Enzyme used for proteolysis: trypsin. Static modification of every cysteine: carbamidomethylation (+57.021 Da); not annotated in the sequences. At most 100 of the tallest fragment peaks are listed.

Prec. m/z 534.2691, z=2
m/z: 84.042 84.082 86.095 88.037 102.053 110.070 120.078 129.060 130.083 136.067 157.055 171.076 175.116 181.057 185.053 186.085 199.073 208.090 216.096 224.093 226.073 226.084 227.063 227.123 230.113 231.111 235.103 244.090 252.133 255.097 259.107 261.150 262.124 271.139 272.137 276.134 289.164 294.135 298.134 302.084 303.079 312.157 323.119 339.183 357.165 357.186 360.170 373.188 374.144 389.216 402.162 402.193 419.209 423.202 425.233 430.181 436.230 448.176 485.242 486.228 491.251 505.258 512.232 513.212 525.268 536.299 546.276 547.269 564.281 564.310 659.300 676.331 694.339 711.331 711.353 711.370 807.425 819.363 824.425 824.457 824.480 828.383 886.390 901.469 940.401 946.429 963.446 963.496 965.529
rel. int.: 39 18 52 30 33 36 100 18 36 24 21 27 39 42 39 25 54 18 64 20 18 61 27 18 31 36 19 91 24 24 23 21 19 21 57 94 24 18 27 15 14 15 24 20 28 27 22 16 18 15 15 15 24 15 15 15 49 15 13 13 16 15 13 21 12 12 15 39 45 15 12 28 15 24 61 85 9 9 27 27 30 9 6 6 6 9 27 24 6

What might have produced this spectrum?
NELFQFNR
Confidence in the match: confident, 99%
Other candidates: none found

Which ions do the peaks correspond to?
Imm-E-H2O	84.04
Imm-L/I	86.10
Imm-E	102.05
Imm-F	120.08
y(1)	175.12
a(2)	216.10
b(2)-H2O	226.08
b(2)-NH3	227.06
b(2)	244.09
y(2)-NH3	272.14
y(2)	289.16
b(3)	357.19
internal LFQ	389.22
y(3)-NH3	419.21
internal FQF	423.20
y(3)	436.23
b(4)-H2O	486.23
prec-H2O++	525.27
y(4)-H2O	546.28
y(4)-NH3	547.27
y(4)	564.28
y(5)-NH3	694.34
y(5)	711.35
y(6)-NH3	807.43
y(6)	824.46

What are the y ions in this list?
y1, y2, y3, y4, y5 and y6.

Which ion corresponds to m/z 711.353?
mz=711.353; ion=y(5); description=the last 5 residues (FQFNR), charge 1+

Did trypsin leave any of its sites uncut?
It has none.

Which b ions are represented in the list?
b2 and b3.